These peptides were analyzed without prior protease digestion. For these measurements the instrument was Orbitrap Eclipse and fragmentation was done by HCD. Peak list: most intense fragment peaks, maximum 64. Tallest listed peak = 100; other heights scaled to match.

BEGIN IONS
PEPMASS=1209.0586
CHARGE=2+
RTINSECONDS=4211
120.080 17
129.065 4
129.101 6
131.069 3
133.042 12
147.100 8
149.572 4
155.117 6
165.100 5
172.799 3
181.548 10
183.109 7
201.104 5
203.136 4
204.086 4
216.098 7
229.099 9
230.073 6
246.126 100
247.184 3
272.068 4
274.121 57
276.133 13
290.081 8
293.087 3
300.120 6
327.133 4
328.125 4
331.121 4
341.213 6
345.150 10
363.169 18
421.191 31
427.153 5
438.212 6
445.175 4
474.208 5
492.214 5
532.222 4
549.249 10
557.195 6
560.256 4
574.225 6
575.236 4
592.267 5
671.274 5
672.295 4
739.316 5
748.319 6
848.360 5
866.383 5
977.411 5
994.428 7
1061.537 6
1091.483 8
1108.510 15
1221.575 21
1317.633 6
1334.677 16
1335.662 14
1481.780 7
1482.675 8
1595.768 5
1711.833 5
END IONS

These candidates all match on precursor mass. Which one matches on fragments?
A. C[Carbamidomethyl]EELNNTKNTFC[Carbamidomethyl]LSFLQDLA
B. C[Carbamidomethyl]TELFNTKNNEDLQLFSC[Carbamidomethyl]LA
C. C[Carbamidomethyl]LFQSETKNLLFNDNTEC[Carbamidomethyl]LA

The peptide is C[Carbamidomethyl]LFQSETKNLLFNDNTEC[Carbamidomethyl]LA (C).

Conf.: 99%
What each peak is:
120.080: immonium F
133.042: a1
203.136: y2
216.098: int QS
246.126: a2
272.068: int EC[Carbamidomethyl]-H2O
274.121: b2
276.133: int FQ
290.081: int EC[Carbamidomethyl]
363.169: y3
421.191: b3
474.208: y4-H2O
492.214: y4
532.222: b4-NH3
549.249: b4
848.360: b7-H2O
866.383: b7
1091.483: b9-NH3
1108.510: b9
1221.575: b10
1317.633: b11-NH3
1334.677: b11
1595.768: b13